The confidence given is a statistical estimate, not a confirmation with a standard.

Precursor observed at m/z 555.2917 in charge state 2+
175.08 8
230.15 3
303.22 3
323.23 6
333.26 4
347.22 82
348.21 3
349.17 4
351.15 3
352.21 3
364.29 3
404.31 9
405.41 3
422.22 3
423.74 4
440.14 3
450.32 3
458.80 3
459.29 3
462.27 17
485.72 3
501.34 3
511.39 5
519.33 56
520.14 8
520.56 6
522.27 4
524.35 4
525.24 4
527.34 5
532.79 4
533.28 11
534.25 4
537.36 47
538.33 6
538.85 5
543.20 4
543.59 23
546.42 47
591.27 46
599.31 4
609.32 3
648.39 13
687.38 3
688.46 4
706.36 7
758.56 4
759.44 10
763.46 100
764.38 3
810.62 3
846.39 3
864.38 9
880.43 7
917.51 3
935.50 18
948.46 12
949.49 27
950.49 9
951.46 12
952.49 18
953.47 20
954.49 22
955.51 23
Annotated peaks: 175.08 y1+ +R, 347.22 y3+ +TA, 462.27 y4+ +D, 591.27 y5+ +E, 706.36 y6+ +D, 404.31 b1+ +(+304.21)-V, 519.33 b2+ +D, 648.39 b3+ +E, 763.46 b4+ +D, 864.38 b5+ +T, 935.50 b6+ +A, 501.34 b2-H2O+, 846.39 b5-H2O+, 917.51 b6-H2O+, 546.42 parent-H2O++, 405.41 b1+ 13C, 520.14 b2+ 13C, 764.38 b4+ 13C
Assignment: (+304.21)-VDEDTAR, 99%
Mods: a TMTpro tag on the N-terminus
Precursor mass error: +0.3 ppm
Share of listed intensity explained: 54%
Taxon: Streptomyces formicae
Order taken from the database: none

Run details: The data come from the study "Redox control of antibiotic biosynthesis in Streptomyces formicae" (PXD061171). Sample from Streptomyces formicae. Experimental condition: material: whole-cell biomass; medium: SFM agar; time: 5 days growth. Proteins were subjected to digestion with trypsin. Which instrument and fragmentation? Orbitrap Eclipse and CID. Fragment m/z values are accurate only to about 0.5.